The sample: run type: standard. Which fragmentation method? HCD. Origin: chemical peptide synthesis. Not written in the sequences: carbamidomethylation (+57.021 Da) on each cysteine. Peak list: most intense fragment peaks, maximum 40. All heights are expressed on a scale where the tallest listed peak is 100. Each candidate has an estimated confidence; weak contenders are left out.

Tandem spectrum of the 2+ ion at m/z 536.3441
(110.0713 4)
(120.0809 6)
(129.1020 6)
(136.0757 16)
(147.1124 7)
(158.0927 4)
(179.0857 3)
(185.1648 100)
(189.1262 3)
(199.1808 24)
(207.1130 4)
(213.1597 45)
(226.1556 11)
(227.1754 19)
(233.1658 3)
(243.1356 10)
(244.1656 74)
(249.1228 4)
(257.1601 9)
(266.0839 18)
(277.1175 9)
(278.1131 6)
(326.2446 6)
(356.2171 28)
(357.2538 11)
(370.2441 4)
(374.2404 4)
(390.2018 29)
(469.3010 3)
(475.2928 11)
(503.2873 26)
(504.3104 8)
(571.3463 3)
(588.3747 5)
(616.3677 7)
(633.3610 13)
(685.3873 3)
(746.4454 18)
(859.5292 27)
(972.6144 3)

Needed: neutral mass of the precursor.
1070.674 Da, from (m/z − 1.00728) × 2.

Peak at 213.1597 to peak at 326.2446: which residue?
The gap comes to 113.0849. The residue that fits is leucine or isoleucine (L/I), residue mass 113.0841.

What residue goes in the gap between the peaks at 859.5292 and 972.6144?
The peaks are 113.0852 apart, matching leucine or isoleucine (L/I) with residue mass 113.0841.

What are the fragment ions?
y1 +K = 147.11 | y2 +P = 244.17 | y3 +L = 357.25 | y5 +EF = 633.36 | y6 +I = 746.45 | y7 +L = 859.53 | y8 +I = 972.61 | b2 +VI = 213.16 | b3 +L = 326.24 | y1-H2O = 129.10 | y2-H2O = 226.16 | a2 = 185.16 | int IL-CO = 199.18 | int IL = 227.18 | int IE = 243.14 | int EF-CO = 249.12 | int EF = 277.12 | int LIE = 356.22 | int IEF = 390.20 | int ILIE = 469.30 | int LIEF = 503.29 | imm(F) = 120.08

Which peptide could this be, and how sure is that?
VILIEFLPK (99%)

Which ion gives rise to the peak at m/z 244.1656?
The signal at m/z 244.1656 corresponds to y2, namely the last 2 residues (PK), charge 1+.

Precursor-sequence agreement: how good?
Since the calculated m/z is 536.3443, the error works out to -0.3 ppm.